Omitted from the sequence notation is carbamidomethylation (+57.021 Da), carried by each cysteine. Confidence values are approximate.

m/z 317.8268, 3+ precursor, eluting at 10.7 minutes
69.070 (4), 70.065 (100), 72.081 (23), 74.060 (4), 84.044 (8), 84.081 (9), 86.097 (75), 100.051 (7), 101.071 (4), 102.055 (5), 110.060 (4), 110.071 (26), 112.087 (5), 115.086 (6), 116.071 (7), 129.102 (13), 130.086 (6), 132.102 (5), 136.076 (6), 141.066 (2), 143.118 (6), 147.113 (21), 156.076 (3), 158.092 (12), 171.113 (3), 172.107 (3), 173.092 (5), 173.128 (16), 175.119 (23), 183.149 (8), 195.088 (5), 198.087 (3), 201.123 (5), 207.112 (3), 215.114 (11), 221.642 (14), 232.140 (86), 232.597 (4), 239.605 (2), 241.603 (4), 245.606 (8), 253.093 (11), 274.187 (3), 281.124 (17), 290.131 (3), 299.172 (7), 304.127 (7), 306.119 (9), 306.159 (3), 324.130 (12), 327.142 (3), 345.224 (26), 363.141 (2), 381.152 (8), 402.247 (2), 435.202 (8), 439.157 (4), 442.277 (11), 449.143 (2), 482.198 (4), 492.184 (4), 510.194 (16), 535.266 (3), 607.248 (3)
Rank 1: ADHGEPIGR
Chance of being right: 0.99
PTMs: none | Molecular formula: C39H62N14O14 | Precursor error: +1.7 ppm | Explained intensity: 68% | Bonds covered: 6 of 8 | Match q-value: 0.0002 | Protein: Heat shock protein HSP 90-beta (Hsp90ab1, P11499) | Protein's organism: Mus musculus | Order not fixed by the main ion series: A1-H3
Peak annotations:
70.065,imm P
84.044,imm E-H2O
86.097,imm L/I
102.055,imm E
110.071,imm H
112.087,imm R-NH3
143.118,internal IG-CO
158.092,y1-NH3
171.113,internal IG
175.119,y1
195.088,internal HG
215.114,y2-NH3
221.642,y4++
232.140,y2
253.093,internal DH
304.127,b6++
306.119,b3-H2O
306.159,y6-NH3++
324.130,b3
345.224,y3
363.141,b4-H2O
381.152,b4
439.157,internal DHGE
442.277,y4
482.198,a5
492.184,b5-H2O
510.194,b5
607.248,b6

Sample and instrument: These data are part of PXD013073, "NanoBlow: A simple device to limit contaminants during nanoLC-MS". Sampled organism(s): Mus musculus. Experimental condition: material: brain tryptic digest; dose: 500 ng peptide injected. Protein cleavage by trypsin. Fragment spectra were generated by HCD and measured on Q Exactive.